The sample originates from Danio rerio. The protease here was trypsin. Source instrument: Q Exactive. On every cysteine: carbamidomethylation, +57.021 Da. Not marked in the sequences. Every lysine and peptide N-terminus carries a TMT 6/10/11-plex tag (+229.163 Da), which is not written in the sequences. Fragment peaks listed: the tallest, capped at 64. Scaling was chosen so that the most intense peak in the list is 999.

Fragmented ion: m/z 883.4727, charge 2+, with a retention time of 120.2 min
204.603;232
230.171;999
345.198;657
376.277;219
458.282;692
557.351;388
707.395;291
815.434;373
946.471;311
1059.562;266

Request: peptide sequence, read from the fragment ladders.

Taking the precursor at m/z 883.4727 with its charge of 2+, we get a neutral mass of 1764.931 Da.

b ions: N-terminus first, starting mass one proton (1.007):
b1 345.198: +344.191 = D with the terminal +229.16
b2 458.282: +113.084 = L/I
b3 557.351: +99.069 = V
b5 815.434: +258.083 = perhaps E + E
b6 946.471: +131.037 = M
b7 1059.562: +113.091 = L/I
What is left from the last b ion to MH+ less water: 688.37 = a gap that this step does not resolve

From these steps alone: DLV[258.083 Da]ML[688.37 Da]. Each L may be isoleucine.

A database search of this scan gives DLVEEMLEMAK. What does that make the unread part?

EE accounts for the 258.083 gap (calc. 258.085).
EMAK[TMT6plex] accounts for the 688.37 gap (calc. 688.378).
Whole peptide: calculated 1764.941 Da, measured 1764.931.

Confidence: secure
Annotated peaks: whole tag at 230.171, b1 at 345.198, y1 at 376.277, b2 at 458.282, b3 at 557.351, y4 at 707.395, b5 at 815.434, b6 at 946.471, b7 at 1059.562